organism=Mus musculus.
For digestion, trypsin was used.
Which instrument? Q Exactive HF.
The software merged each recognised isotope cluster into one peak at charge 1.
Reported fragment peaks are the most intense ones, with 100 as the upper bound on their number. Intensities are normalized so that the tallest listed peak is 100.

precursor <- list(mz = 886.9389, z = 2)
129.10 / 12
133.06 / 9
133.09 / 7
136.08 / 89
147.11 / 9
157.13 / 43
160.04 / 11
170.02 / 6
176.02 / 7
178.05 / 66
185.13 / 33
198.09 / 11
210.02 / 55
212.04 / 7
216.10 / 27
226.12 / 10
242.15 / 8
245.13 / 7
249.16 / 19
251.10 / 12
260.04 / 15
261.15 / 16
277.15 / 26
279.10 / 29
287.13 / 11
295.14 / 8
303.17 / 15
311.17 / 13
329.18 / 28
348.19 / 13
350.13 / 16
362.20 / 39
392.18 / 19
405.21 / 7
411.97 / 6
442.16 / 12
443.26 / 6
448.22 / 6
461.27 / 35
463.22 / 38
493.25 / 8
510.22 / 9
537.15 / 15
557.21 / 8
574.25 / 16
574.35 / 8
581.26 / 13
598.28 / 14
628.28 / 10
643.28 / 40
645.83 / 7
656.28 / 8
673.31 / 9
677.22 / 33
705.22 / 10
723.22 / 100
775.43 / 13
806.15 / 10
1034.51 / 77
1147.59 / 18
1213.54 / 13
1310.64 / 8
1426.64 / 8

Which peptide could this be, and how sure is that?
ALYDYLGSDSNIVTNK
Confidence: high
Alternative assignments: n/a

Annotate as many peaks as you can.
* 147.11 = y1
* 261.15 = y2
* 362.20 = y3
* 461.27 = y4
* 574.35 = y5
* 775.43 = y7
* 1034.51 = y10
* 1147.59 = y11
* 1310.64 = y12
* 185.13 = b2
* 348.19 = b3
* 463.22 = b4
* 129.10 = y1-H2O
* 443.26 = y4-H2O
* 157.13 = a2
* 392.18 = int LYD
* 442.16 = int YDY
* 136.08 = immonium Y

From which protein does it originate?
Disintegrin and metalloproteinase domain-containing protein 32 (Adam32, Q8K410), residues 198 to 213.

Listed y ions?
y1, y2, y3, y4, y5, y7, y10, y11 and y12.

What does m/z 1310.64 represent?
m/z 1310.64 is y12: the last 12 residues (YLGSDSNIVTNK), charge 1+.